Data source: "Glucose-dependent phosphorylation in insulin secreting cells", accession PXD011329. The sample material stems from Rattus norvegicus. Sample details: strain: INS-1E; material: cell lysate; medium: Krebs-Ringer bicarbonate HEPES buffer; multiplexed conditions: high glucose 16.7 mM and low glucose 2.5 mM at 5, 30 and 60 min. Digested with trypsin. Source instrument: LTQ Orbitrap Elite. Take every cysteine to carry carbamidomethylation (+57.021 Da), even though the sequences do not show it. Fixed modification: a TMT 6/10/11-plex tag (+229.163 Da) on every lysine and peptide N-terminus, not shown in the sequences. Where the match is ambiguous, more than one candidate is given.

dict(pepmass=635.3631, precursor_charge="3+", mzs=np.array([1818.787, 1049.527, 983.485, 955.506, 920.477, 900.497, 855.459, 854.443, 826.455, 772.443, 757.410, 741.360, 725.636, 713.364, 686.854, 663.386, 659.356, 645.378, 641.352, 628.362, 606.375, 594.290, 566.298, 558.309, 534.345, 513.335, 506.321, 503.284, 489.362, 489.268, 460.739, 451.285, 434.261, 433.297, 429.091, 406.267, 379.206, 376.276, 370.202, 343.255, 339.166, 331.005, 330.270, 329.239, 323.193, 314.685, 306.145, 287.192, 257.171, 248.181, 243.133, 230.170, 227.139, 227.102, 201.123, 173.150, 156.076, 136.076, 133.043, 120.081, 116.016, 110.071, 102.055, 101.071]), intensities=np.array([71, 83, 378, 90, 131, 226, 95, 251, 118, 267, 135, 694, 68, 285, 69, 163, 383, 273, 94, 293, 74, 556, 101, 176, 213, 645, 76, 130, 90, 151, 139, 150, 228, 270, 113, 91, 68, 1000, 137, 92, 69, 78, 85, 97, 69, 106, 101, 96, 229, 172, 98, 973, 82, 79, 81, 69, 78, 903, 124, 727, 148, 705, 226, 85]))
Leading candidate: VNDTIQIDLETGK
Confidence: 99%
Also possible: none found
Modified residues: only the fixed ones
Formula: C77[13C]8H144N18[15N]2O28
Mass error: +0.4 ppm
Backbone bonds with an ion: 9 of 12
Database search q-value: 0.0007
From protein: Small ribosomal subunit protein eS4 (Rps4x, P62703)
Precursor neutral mass: 1903.067 Da
Order taken from the database: N2-D3, I7-L9
Fragment annotation: imm Q 101.07; imm E 102.06; intact tag 230.17; y(4)-H2O^2 323.19; b(1) 329.24; y(1) 376.28; y(2) 433.30; y(3) 534.35; b(3) 558.31; b(4)-H2O 641.35; y(4)-H2O 645.38; b(4) 659.36; y(4) 663.39; b(5) 772.44; b(6) 900.50